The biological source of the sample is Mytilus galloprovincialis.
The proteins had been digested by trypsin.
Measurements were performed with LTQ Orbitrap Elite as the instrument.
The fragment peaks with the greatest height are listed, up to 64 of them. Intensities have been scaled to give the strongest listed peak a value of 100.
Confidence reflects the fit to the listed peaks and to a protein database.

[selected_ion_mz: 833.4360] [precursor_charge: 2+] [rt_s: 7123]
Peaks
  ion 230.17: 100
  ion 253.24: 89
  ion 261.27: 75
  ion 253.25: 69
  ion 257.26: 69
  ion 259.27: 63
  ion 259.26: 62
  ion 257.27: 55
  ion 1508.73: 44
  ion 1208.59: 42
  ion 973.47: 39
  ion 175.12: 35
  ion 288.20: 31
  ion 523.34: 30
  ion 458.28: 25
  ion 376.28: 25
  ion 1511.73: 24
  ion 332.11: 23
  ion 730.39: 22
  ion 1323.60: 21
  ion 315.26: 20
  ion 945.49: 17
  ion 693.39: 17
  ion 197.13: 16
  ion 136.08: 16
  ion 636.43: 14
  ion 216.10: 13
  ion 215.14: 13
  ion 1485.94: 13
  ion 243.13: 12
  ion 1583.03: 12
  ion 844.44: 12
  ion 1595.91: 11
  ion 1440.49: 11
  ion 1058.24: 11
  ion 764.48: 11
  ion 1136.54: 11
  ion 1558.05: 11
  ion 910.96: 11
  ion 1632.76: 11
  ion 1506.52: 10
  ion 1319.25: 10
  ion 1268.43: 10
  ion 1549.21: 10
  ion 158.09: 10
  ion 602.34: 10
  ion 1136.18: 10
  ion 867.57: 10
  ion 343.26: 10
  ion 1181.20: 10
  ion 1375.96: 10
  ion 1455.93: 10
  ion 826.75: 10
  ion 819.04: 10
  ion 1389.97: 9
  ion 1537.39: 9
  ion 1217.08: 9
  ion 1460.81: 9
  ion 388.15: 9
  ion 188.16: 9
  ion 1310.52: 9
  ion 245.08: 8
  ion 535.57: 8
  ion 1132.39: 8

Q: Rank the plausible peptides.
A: [TMT6plex]-IDSGGANEYIELR
How sure: 0.99
Alternatives: -

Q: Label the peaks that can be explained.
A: cleaved tag = 230.17 | y11 = 1208.59 | b8 = 973.47 | y1 = 175.12 | y2 = 288.20 | b2 = 458.28 | b6 = 730.39 | y12 = 1323.60 | a1 = 315.26 | a8 = 945.49 | y5 = 693.39 | immonium Y = 136.08 | b7 = 844.44 | b9 = 1136.54 | y1-NH3 = 158.09 | b4 = 602.34 | b1 = 343.26